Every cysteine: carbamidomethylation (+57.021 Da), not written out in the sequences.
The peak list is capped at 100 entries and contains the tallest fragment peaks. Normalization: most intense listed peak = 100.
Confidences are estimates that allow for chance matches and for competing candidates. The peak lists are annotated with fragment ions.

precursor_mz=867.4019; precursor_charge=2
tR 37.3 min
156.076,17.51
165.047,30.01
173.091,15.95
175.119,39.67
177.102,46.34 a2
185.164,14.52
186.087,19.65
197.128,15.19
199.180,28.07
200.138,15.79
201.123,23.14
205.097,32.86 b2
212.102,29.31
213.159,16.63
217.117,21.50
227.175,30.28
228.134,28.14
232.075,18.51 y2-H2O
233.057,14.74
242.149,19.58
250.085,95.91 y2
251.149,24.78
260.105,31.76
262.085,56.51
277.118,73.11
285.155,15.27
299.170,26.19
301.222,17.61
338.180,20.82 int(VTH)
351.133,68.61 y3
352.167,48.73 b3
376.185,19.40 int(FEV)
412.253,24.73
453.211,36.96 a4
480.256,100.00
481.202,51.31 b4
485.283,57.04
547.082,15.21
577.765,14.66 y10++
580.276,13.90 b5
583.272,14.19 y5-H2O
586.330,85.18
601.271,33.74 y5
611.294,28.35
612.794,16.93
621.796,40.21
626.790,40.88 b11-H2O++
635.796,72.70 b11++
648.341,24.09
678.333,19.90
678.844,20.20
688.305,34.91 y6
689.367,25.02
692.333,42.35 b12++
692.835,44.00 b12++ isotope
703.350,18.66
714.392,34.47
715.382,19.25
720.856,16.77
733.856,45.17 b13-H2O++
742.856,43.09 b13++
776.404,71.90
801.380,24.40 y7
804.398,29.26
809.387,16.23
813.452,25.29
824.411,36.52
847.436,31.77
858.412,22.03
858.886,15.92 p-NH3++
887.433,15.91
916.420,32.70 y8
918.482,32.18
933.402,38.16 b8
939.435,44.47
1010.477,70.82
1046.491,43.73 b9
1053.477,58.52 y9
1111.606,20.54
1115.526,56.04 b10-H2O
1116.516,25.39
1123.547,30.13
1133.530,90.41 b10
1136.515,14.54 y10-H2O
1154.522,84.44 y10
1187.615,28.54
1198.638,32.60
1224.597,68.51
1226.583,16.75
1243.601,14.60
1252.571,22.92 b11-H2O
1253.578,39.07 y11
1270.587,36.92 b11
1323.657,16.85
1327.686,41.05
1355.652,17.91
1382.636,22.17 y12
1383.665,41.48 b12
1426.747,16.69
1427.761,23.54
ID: GFFEVTHDISHLTCA
Estimated confidence: near certain
Not ruled out: none
Modified residues: only the fixed ones
Formula: C77H112N20O24S
Calculated mass: 1732.7879 Da
Mass error: +0.8 ppm
Share of listed intensity explained: 43%
Cleavage: one end was not made by the enzyme
Order not fixed by the main ion series: G1-F2, C14-A15

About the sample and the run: The sample under study is from Nicotiana benthamiana. Recorded for this sample: material: leaf; treatment: AZD-8055 (TOR inhibitor); dose: 10 µM. Proteolytic enzyme: trypsin. Mass spectrometer Q Exactive, fragmentation HCD.